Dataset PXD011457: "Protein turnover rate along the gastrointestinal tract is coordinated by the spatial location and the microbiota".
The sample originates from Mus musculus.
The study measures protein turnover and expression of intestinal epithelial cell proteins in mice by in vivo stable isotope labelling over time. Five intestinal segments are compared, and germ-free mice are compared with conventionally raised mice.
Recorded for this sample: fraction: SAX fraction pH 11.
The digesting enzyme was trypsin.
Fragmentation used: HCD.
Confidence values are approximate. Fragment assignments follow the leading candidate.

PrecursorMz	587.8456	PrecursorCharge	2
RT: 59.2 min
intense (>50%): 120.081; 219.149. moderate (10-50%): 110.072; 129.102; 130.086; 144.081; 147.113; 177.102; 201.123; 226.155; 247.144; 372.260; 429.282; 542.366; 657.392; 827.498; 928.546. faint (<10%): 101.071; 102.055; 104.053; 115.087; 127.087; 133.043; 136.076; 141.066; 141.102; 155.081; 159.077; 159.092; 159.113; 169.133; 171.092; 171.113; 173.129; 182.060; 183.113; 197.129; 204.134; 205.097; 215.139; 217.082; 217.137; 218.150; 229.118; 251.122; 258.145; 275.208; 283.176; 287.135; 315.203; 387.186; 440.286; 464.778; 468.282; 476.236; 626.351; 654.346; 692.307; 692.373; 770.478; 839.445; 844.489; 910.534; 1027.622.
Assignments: {"120.08": "imm. F", "219.15": "a2+", "928.55": "y9+", "129.10": "y1-H2O+", "429.28": "y4+", "147.11": "y1+", "201.12": "int. VT", "130.09": "y1-NH3+", "226.16": "int. PK", "542.37": "y5+", "827.50": "y8+", "247.14": "b2+", "372.26": "y3+", "657.39": "y6+", "283.18": "int. GPK", "159.08": "int. TG", "155.08": "int. GP", "275.21": "y2+", "387.19": "int. TGLD", "229.12": "int. LD", "171.11": "int. GL", "127.09": "int. GP-CO", "770.48": "y7+", "464.78": "y9++", "183.11": "int. VT-H2O", "258.15": "int. VTG", "141.07": "int. TG-H2O", "910.53": "y9-H2O+", "173.13": "int. VT-CO", "1027.62": "y10+"}
First choice: FVTGLDIGPKK
Match confidence: 99%
Close rivals: nothing close
Calculated mass: 1173.6758 Da; Intensity explained: 74%; Bonds covered: 10 of 10; From protein: Integrin alpha-2 (Itga2, Q62469); Taxon: Mus musculus; Precursor neutral mass: 1173.677 Da; Stretches of unproven order: none